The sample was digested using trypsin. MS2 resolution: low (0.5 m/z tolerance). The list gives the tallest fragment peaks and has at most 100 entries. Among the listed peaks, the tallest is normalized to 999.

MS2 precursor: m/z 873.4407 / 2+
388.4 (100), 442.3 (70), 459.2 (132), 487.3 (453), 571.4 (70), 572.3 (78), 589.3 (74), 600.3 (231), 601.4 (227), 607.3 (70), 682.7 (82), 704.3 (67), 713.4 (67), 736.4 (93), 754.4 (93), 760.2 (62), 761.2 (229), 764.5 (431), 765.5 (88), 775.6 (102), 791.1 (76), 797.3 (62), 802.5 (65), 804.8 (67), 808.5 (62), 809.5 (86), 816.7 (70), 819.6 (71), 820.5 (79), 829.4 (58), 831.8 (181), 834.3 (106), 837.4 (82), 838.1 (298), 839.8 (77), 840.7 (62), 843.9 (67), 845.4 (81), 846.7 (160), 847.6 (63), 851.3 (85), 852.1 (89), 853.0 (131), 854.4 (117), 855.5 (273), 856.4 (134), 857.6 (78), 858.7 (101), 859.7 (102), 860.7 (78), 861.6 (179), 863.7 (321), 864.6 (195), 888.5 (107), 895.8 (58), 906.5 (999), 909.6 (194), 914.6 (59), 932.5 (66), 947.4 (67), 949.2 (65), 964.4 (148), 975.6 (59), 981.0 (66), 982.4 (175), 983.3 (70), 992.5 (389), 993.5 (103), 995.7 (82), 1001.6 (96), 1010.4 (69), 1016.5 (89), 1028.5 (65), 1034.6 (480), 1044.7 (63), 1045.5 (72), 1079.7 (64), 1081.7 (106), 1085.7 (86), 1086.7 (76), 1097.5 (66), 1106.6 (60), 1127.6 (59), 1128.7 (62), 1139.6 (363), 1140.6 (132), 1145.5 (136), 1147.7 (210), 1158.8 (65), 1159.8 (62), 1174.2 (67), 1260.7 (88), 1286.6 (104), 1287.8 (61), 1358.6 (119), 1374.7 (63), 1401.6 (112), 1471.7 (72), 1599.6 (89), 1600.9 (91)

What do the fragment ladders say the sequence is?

Given a precursor m/z of 873.4407 and a charge of 2+, the neutral mass equals 1744.867 Da.

y ladder (C-terminus first), start = water + proton (19.018):
y? 388.4: +369.4 = a gap, not read here
y? 487.3: +98.9 = V
y? 764.5: +277.2 = a gap consistent with N + Y
y? 863.7: +99.2 = V
y? 992.5: +128.8 = E
y? 1139.6: +147.1 = F
y? 1286.6: +147.0 = F
y? 1401.6: +115.0 = D
Taking the last y ion from MH+ leaves 344.3 = a gap, not read here

Starting from a proton (1.007), the b series reads from the N-terminus:
b? 607.3: +606.3 = a gap, not read here
b? 754.4: +147.1 = F
b? 982.4: +228.0 = a gap consistent with D + L/I, or E + V, or M + P, or N + N
b? 1145.5: +163.1 = Y
b? 1358.6: +213.1 = a gap consistent with G + R, or N + V
b? 1471.7: +113.1 = L/I
b? 1599.6: +127.9 = K/Q
From: last b ion; to: whole peptide (MH+ - H2O); difference: 128.3 = K/Q

Between the cleavages of b 1145.5 and y 487.3, by the precursor mass: 114.1 = N

That gives <344.3>DFFEVYNVL(K/Q)(K/Q); these steps do not settle the rest. L stands for leucine or isoleucine, which have the same mass.

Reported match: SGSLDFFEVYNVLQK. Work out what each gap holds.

SGSL weighs 344.170, for the gap of 344.3.
Calculated mass 1744.867 Da; observed 1744.867 Da.

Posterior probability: 99%
Peak assignments: y3 388.4 | b5-H2O 442.3 | y4 487.3 | b6-H2O 589.3 | b6 607.3 | b7-H2O 736.4 | b7 754.4 | y6 764.5 | y6 iso1 765.5 | y7 863.7 | b9-H2O 964.4 | y8-NH3 975.6 | b9 982.4 | b9 iso1 983.3 | y8 992.5 | y8 iso1 993.5 | b10-H2O 1127.6 | y9 1139.6 | y9 iso1 1140.6 | b10 1145.5 | y10 1286.6 | y10 iso1 1287.8 | b12 1358.6 | y11 1401.6 | b13 1471.7 | b14 1599.6